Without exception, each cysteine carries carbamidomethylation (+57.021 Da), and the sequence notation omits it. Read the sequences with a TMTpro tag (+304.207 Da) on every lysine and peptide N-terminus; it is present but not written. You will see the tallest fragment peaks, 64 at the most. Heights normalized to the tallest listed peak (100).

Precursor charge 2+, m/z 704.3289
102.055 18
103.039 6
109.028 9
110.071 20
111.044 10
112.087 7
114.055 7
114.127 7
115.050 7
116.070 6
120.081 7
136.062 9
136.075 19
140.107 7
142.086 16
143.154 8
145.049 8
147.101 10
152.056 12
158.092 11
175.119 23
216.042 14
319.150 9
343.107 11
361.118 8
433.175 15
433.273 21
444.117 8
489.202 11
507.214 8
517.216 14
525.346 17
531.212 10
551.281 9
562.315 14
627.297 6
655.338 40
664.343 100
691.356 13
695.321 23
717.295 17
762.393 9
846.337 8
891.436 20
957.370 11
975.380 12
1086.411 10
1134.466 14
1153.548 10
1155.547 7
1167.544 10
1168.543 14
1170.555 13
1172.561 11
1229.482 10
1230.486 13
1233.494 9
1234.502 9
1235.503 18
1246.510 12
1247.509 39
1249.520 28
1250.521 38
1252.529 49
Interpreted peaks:
* 175.12 = y(1)
* 517.22 = y(3)
* 717.30 = y(5)
* 846.34 = y(6)
* 975.38 = y(7)
* 433.27 = b(1)
* 562.32 = b(2)
* 691.36 = b(3)
* 762.39 = b(4)
* 891.44 = b(5)
* 1134.47 = b(6)
* 158.09 = y(1)-17
* 957.37 = y(7)-18
* 655.34 = precursor-98^2
* 695.32 = precursor-18^2
* 444.12 = AEY(+79.97) internal
* 102.06 = imm(E)
* 112.09 = imm(R-17)
* 136.08 = imm(Y)
* 216.04 = imm(Y(ph))
Top hit: QEEAEY(+79.97)VR, probability 99%
Mods: phosphorylation on Y6 | Elemental formula: C51[13C]7H92N13[15N]2O23P | Precursor error: +2.0 ppm | Bonds covered: 7 of 7 | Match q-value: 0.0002 | From protein: Adapter molecule crk (CRK, P46108) | Residues: 131-138 | Observed mass: 1406.643 Da | Order taken from the database: none

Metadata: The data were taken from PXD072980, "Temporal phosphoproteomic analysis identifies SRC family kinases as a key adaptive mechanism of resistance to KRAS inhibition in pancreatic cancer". Sample species: Homo sapiens. Sample details: material: pancreatic cancer cells. Proteins were cut into peptides with trypsin. The instrument in this experiment was Orbitrap Exploris 480; ions were fragmented by HCD.